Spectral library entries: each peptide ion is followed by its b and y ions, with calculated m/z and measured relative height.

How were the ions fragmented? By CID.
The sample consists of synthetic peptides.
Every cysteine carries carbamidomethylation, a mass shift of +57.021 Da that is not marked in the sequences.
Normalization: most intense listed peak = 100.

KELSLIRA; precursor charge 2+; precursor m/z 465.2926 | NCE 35
> 246.16 4 <y2>
> 258.14 6 <b2>
> 280.18 1 <y5^2>
> 286.18 1 <b5^2>
> 336.72 2 <y6^2>
> 342.72 4 <b6^2>
> 359.24 8 <y3>
> 371.23 11 <b3>
> 401.25 3 <y7^2>
> 420.77 30 <b7^2>
> 458.26 7 <b4>
> 472.32 9 <y4>
> 559.36 32 <y5>
> 571.34 6 <b5>
> 672.44 75 <y6>
> 684.43 4 <b6>
> 801.48 100 <y7>
> 840.53 3 <b7>

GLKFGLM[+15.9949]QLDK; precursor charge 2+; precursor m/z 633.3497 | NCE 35
> 252.15 1 <b5^2>
> 262.14 8 <y2>
> 299.21 7 <b3>
> 375.22 5 <y3>
> 382.20 1 <y6^2>
> 382.21 1 <b7^2>
> 446.24 39 <b8^2>
> 446.28 39 <b4>
> 484.25 2 <y8^2>
> 502.78 2 <b9^2>
> 503.28 13 <y4>
> 503.30 13 <b5>
> 548.30 94 <y9^2>
> 560.30 2 <b10^2>
> 604.84 36 <y10^2>
> 616.38 26 <b6>
> 650.32 12 <y5>
> 763.40 16 <y6>
> 763.42 16 <b7>
> 820.42 78 <y7>
> 891.48 5 <b8>
> 967.49 100 <y8>
> 1004.56 13 <b9>
> 1095.59 5 <y9>
> 1119.59 23 <b10>

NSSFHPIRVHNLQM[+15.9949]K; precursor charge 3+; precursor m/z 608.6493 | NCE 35
> 202.08 7 <b2>
> 268.15 2 <y4^2>
> 287.12 1 <b5^2>
> 289.11 2 <b3>
> 294.15 3 <y2>
> 325.17 1 <y5^2>
> 335.65 1 <b6^2>
> 392.19 1 <b7^2>
> 422.21 3 <y3>
> 436.18 3 <b4>
> 443.23 3 <y7^2>
> 470.24 5 <b8^2>
> 521.28 6 <y8^2>
> 535.29 7 <y4>
> 573.24 38 <b5>
> 588.31 22 <b10^2>
> 626.35 100 <y10^2>
> 645.33 3 <b11^2>
> 649.33 5 <y5>
> 670.29 4 <b6>
> 694.88 64 <y11^2>
> 701.87 8 <b12^2>
> 765.90 14 <b13^2>
> 768.42 43 <y12^2>
> 783.38 5 <b7>
> 786.39 5 <y6>
> 811.93 59 <y13^2>
> 839.42 18 <b14^2>
> 855.45 9 <y14^2>
> 885.46 3 <y7>
> 939.48 2 <b8>
> 1038.55 1 <b9>
> 1041.56 2 <y8>
> 1154.65 1 <y9>
> 1175.61 1 <b10>
> 1251.70 1 <y10>
> 1402.73 1 <b12>

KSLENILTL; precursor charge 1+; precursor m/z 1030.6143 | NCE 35
> 329.22 2 <b3>
> 458.26 6 <b4>
> 459.32 1 <y4>
> 572.30 5 <b5>
> 573.36 4 <y5>
> 685.39 56 <b6>
> 702.40 1 <y6>
> 798.47 100 <b7>
> 815.49 1 <y7>
> 899.52 94 <b8>
> 902.52 2 <y8>

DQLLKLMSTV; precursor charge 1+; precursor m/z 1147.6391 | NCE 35
> 357.18 24 <b3>
> 437.21 1 <y4>
> 470.26 30 <b4>
> 550.29 1 <y5>
> 598.36 10 <b5>
> 678.39 26 <y6>
> 711.44 76 <b6>
> 791.47 14 <y7>
> 842.48 100 <b7>
> 904.55 10 <y8>
> 929.51 45 <b8>
> 1030.56 76 <b9>
> 1032.61 31 <y9>

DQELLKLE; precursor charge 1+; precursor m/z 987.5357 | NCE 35
> 373.14 9 <b3>
> 389.24 11 <y3>
> 486.22 23 <b4>
> 502.32 6 <y4>
> 599.30 38 <b5>
> 615.41 5 <y5>
> 727.40 9 <b6>
> 744.45 3 <y6>
> 840.48 100 <b7>
> 872.51 18 <y7>

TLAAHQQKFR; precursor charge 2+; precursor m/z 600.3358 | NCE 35
> 175.12 2 <y1>
> 215.14 9 <b2>
> 286.18 13 <b3>
> 322.19 15 <y2>
> 357.21 2 <b4>
> 422.23 33 <y6^2>
> 450.28 22 <y3>
> 457.75 4 <y7^2>
> 494.27 35 <b5>
> 513.28 7 <b9^2>
> 549.81 17 <y9^2>
> 578.34 100 <y4>
> 622.33 8 <b6>
> 706.40 28 <y5>
> 750.39 14 <b7>
> 843.46 20 <y6>
> 878.48 4 <b8>
> 914.50 7 <y7>
> 985.53 5 <y8>
> 1025.55 2 <b9>

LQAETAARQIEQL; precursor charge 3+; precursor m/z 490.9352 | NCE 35
> 242.15 2 <b2>
> 260.16 5 <y2>
> 313.19 1 <b3>
> 389.20 9 <y3>
> 421.23 9 <b8^2>
> 429.25 4 <y7^2>
> 442.23 7 <b4>
> 464.76 8 <y8^2>
> 485.26 39 <b9^2>
> 502.29 11 <y4>
> 515.29 2 <y9^2>
> 541.80 9 <b10^2>
> 543.28 1 <b5>
> 579.81 5 <y10^2>
> 606.32 43 <b11^2>
> 614.31 7 <b6>
> 615.33 22 <y11^2>
> 630.35 11 <y5>
> 670.35 83 <b12^2>
> 679.36 100 <y12^2>
> 685.35 1 <b7>
> 786.45 1 <y6>
> 841.45 2 <b8>
> 857.48 1 <y7>
> 969.51 2 <b9>
> 1082.60 3 <b10>
> 1211.64 3 <b11>
> 1229.65 1 <y11>

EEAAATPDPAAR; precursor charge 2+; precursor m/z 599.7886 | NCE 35
> 175.12 1 <y1>
> 246.16 1 <y2>
> 259.09 2 <b2>
> 317.19 1 <y3>
> 330.13 4 <b3>
> 364.19 1 <y7^2>
> 399.71 1 <y8^2>
> 401.17 7 <b4>
> 414.25 13 <y4>
> 470.75 4 <y10^2>
> 472.20 16 <b5>
> 529.27 2 <y5>
> 535.27 1 <y11^2>
> 573.25 31 <b6>
> 626.33 100 <y6>
> 670.30 1 <b7>
> 727.37 57 <y7>
> 785.33 5 <b8>
> 798.41 26 <y8>
> 869.45 8 <y9>
> 940.48 5 <y10>
> 953.42 1 <b10>
> 1024.46 2 <b11>
> 1069.53 1 <y11>